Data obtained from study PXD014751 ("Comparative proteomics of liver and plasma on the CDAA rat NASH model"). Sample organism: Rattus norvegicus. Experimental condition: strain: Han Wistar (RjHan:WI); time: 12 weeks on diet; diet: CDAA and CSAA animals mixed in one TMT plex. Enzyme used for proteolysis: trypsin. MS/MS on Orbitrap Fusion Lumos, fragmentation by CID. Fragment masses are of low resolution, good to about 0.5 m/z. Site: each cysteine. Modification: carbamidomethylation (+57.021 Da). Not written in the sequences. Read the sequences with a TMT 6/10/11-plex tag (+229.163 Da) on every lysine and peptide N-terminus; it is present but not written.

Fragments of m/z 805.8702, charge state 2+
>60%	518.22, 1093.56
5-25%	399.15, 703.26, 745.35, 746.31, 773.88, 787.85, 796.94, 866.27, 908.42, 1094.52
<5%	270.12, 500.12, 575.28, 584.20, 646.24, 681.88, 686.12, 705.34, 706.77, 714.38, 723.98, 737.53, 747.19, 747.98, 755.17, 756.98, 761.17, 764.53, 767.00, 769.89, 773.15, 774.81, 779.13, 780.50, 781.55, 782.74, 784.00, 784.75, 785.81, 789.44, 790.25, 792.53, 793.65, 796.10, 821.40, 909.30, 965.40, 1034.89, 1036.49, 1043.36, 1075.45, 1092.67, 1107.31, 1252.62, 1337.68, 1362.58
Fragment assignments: 518.22 (y5), 703.26 (y7), 866.27 (y8), 1036.49 (y10), 575.28 (b3), 745.35 (b5), 908.42 (b6), 965.40 (b7), 1093.56 (b8), 1362.58 (b11), 500.12 (y5-H2O), 796.94 (parent-H2O++), 909.30 (b6 iso1), 1094.52 (b8 iso1)
Candidate sequences:
#1 ESEGLYGQPGDET (0.99)
Modified residues: only the fixed ones | Monoisotopic mass: 1609.7311 Da | Precursor mass error: -3.2 ppm | Explained intensity: 68% | Backbone bonds with an ion: 6 of 12 | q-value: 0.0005 | Cleavage: one end was not made by the enzyme | Order not fixed by the main ion series: E1-E3, G4-L5, P9-D11, E12-T13